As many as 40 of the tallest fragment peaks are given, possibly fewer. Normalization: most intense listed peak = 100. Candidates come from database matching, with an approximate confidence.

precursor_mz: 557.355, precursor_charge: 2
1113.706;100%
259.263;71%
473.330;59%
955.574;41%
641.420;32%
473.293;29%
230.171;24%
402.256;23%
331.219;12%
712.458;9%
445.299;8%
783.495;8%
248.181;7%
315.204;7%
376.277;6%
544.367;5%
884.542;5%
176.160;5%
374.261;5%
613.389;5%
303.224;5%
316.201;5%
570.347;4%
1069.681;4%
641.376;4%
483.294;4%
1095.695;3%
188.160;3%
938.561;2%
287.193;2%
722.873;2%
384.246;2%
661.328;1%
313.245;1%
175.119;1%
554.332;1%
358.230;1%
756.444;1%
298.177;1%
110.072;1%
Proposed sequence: [+229.1629]-TAAPAPK[+229.1629] - 99%
Modified residues: a TMT 6/10/11-plex tag on the N-terminus and a TMT 6/10/11-plex tag on K7
Theoretical neutral mass: 1112.6959 Da
Share of listed intensity explained: 65%
Cleavages seen: 6 of 6
Organism: Bacillus subtilis
Peak labels:
1113.706;100% precursor
259.263;71% none
473.330;59% y_2
955.574;41% none
641.420;32% y_4
473.293;29% b_3
230.171;24% tag ion
402.256;23% b_2
331.219;12% b_1
712.458;9% y_5
445.299;8% a_3
783.495;8% y_6
248.181;7% none
315.204;7% none
376.277;6% y_1
544.367;5% y_3
884.542;5% none
176.160;5% none
374.261;5% a_2
613.389;5% none
303.224;5% a_1
316.201;5% none
570.347;4% b_4
1069.681;4% none
641.376;4% none
483.294;4% none
1095.695;3% none
188.160;3% none
938.561;2% none
287.193;2% none
722.873;2% none
384.246;2% b_2-H2O
661.328;1% none
313.245;1% none
175.119;1% none
554.332;1% none
358.230;1% none
756.444;1% none
298.177;1% none
110.072;1% none

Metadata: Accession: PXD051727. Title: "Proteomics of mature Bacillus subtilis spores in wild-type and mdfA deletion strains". The sample was sourced from Bacillus subtilis PY79. Recorded for this sample: strain: PY79; material: mature spores; extract: high pH reversed-phase peptide fraction; fraction: 5. Protease: trypsin. Instrument for these spectra: Orbitrap Fusion.